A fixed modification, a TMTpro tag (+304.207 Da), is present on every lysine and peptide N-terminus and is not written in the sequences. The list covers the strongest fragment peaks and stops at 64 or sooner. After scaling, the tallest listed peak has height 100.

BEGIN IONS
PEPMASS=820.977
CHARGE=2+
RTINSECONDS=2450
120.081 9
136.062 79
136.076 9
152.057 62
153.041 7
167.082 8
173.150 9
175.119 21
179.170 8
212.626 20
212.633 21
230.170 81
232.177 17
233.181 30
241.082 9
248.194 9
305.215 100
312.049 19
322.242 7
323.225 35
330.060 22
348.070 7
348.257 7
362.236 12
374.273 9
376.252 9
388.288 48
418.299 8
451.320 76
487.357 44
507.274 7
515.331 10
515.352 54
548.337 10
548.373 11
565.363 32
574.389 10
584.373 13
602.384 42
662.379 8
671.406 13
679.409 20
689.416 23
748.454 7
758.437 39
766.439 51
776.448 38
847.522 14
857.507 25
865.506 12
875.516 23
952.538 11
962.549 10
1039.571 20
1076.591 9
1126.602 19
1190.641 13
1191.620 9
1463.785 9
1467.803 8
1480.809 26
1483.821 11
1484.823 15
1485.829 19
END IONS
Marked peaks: 451.320 y1 +K, 565.363 y2 +N, 679.409 y3 +N, 766.439 y4 +S, 865.506 y5 +V, 952.538 y6 +S, 1039.571 y7 +S, 1126.602 y8 +S, 515.352 b2 +PL, 602.384 b3 +S, 689.416 b4 +S, 776.448 b5 +S, 875.516 b6 +V, 962.549 b7 +S, 1076.591 b8 +N, 1190.641 b9 +N, 548.337 y2-NH3, 662.379 y3-NH3, 584.373 b3-H2O, 671.406 b4-H2O, 758.437 b5-H2O, 857.507 b6-H2O, 374.273 a1, 487.357 a2, 574.389 a3, 748.454 a5, 847.522 a6, 305.215 cleaved tag
Potential peptides: {"PLSSSVSNNK": "very high, 99%"}
Mods: only the fixed ones
Calculated mass: 1639.9390 Da
Intensity explained: 52%
Bond coverage: 8 of 9
Taxon: Mus musculus
Precursor neutral mass: 1639.939 Da

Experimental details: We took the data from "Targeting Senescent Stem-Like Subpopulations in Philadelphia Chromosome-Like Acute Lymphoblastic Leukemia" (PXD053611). Source species: Mus musculus. Recorded for this sample: run type: fraction series; material: leukemia cells from xenograft; health: CRLF2-rearranged Ph-like B-cell acute lymphoblastic leukemia; treatment: ruxolitinib in vivo; extract: TiO2 phosphopeptide enrichment; mixed channels: ruxolitinib 0, 3, 7, 28, 56 days in two xenograft models; fraction: 9. Proteins were proteolysed with trypsin. Acquisition details: instrument Q Exactive HF, fragmentation HCD.